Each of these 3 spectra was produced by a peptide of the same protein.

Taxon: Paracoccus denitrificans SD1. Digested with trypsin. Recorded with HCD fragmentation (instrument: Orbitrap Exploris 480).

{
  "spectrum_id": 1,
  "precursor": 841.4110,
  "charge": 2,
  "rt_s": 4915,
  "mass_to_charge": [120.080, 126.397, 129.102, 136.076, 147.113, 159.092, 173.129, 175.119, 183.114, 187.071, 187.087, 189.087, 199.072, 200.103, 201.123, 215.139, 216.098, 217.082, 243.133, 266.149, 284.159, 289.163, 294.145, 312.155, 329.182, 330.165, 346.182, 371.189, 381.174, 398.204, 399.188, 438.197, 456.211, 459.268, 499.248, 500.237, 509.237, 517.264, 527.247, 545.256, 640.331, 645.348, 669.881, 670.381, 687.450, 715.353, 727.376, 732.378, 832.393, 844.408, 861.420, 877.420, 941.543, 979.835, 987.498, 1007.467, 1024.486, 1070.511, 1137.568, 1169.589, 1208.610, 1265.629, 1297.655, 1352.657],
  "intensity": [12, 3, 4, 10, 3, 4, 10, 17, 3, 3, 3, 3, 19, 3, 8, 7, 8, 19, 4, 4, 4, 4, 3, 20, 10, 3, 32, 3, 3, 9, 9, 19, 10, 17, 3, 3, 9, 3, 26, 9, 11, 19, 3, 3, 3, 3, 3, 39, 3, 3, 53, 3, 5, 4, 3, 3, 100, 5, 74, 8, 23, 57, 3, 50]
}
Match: ESLSGALYESWIGNR
Posterior probability: 0.99
Peak annotations: imm Y (136.076); imm W (159.092); int. SL-CO (173.129); y1 (175.119); int. SL-H2O (183.114); a2 (189.087); b2-H2O (199.072); int. SL (201.123); int. SGA (216.098); b2 (217.082); y2 (289.163); b3-H2O (312.155); int. LSGA (329.182); b3 (330.165); y3 (346.182); b4-H2O (399.188); b5-H2O (456.211); y4 (459.268); a6 (517.264); b6-H2O (527.247); b6 (545.256); b7-H2O (640.331); y5 (645.348); y6-NH3 (715.353); y6 (732.378); y7 (861.420); y8-NH3 (1007.467); y8 (1024.486); y9 (1137.568); y10 (1208.610); y11 (1265.629); y12 (1352.657)

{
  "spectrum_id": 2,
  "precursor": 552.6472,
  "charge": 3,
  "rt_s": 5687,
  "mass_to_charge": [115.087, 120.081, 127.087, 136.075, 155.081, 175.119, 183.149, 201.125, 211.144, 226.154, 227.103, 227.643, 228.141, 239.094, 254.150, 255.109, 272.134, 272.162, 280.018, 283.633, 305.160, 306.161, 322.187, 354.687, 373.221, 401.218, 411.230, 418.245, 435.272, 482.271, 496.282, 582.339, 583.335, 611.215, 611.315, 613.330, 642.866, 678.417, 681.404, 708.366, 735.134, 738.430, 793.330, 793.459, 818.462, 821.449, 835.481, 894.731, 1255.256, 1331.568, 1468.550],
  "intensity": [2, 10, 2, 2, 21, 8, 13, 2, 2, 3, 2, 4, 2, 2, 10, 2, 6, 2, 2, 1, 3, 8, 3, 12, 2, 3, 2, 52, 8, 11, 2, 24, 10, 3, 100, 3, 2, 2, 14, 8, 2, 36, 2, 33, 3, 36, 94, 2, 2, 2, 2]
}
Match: DRPLEPLPGVFIFR
Posterior probability: 0.99
Peak annotations: imm F (120.081); int. PG-CO (127.087); int. PG (155.081); y1 (175.119); int. PL-CO (183.149); int. PL (211.144); int. EP (227.103); int. PGV (254.150); b2-NH3 (255.109); b2 (272.134); y2-NH3 (305.160); b5++ (306.161); y2 (322.187); b6++ (354.687); int. PGVF (401.218); b7++ (411.230); y7++ (418.245); y3 (435.272); b4 (482.271); y4 (582.339); b5 (611.315); y5 (681.404); b6 (708.366); y6 (738.430); a7 (793.459); y7-NH3 (818.462); b7 (821.449); y7 (835.481)

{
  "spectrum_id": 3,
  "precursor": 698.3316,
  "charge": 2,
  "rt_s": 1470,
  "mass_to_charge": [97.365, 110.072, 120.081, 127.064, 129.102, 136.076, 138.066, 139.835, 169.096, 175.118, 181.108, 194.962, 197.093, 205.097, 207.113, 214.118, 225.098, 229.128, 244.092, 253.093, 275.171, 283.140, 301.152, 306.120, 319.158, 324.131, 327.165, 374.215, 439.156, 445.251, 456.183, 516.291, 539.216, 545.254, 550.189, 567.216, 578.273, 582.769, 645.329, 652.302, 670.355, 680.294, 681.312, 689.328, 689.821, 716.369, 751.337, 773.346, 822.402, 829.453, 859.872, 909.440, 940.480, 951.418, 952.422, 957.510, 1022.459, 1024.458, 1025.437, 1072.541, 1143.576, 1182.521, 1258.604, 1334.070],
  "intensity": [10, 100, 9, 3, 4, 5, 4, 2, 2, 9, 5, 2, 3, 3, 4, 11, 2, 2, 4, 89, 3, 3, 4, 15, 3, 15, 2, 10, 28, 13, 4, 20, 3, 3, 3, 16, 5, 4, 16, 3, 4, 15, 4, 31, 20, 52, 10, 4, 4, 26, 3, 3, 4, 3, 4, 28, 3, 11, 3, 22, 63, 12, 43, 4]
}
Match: HDADQLAEAAGAAR
Posterior probability: 0.99
Peak annotations: imm H (110.072); y1 (175.118); a2 (225.098); y2-NH3 (229.128); int. DQ (244.092); b2 (253.093); b3-H2O (306.120); b3 (324.131); y4 (374.215); b4 (439.156); y5 (445.251); y6 (516.291); b5-NH3 (550.189); b5 (567.216); y7 (645.329); a6 (652.302); b6 (680.294); prec-H2O++ (689.328); prec-NH3++ (689.821); y8 (716.369); b7 (751.337); y9 (829.453); y10-NH3 (940.480); b9 (951.418); b9 isotope (952.422); y10 (957.510); b10 (1022.459); y11 (1072.541); y12 (1143.576); y13 (1258.604)
Likely co-fragmented peptide: VNSANSLMSDTAGK, charge 2, m/z 697.83; its peaks: b2 (214.118); y3 (275.171); b3 (301.152); y8 (822.402); y9 (909.440)

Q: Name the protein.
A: Glycosyltransferase 61 catalytic domain-containing protein (Pden_1294, A1B1K5).

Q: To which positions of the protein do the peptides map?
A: ESLSGALYESWIGNR (118-132), DRPLEPLPGVFIFR (213-226), HDADQLAEAAGAAR (259-272).

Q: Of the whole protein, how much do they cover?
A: 12%, that is 43 of 354 residues.